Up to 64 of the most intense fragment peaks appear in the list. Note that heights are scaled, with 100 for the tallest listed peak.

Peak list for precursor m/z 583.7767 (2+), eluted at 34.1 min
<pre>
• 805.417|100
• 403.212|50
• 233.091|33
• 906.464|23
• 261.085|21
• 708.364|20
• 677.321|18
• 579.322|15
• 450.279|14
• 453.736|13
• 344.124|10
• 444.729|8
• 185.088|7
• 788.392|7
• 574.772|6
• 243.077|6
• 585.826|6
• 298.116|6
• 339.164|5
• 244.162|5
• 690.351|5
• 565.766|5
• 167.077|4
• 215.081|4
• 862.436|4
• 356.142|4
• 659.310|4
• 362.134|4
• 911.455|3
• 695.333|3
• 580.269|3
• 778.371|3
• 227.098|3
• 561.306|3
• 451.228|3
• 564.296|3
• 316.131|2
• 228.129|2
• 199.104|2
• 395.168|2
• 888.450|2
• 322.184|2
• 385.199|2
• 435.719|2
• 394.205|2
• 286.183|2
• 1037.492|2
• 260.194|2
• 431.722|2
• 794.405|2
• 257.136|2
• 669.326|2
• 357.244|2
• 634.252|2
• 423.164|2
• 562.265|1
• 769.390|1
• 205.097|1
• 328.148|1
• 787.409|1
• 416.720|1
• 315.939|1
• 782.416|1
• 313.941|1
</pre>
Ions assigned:
450.279 y3
579.322 y4
708.364 y5
805.417 y6
403.212 y6^2
906.464 y7
453.736 y7^2
362.134 b3
286.183 y2-NH3
561.306 y4-H2O
690.351 y5-H2O
787.409 y6-H2O
788.392 y6-NH3
394.205 y6-H2O^2
888.450 y7-H2O
444.729 y7-H2O^2
243.077 b2-H2O
344.124 b3-H2O
574.772 prec-H2O^2
328.148 TPE internal
356.142 PEE internal
659.310 PEEFR internal
Leading candidate: EMTPEEFRK
Certainty: 99%
Modifications: none | Precursor mass error: -4.2 ppm | Matched intensity: 63% | Bond coverage: 5 of 8 | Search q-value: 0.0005 | Protein's organism: Pseudomonas phage | Order taken from the database: E1-M2, F7-K9

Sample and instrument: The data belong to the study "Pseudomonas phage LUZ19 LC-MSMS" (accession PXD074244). Taxonomy: Pseudomonas phage LUZ19. Protease for the digest: trypsin. The instrument in this experiment was impact II.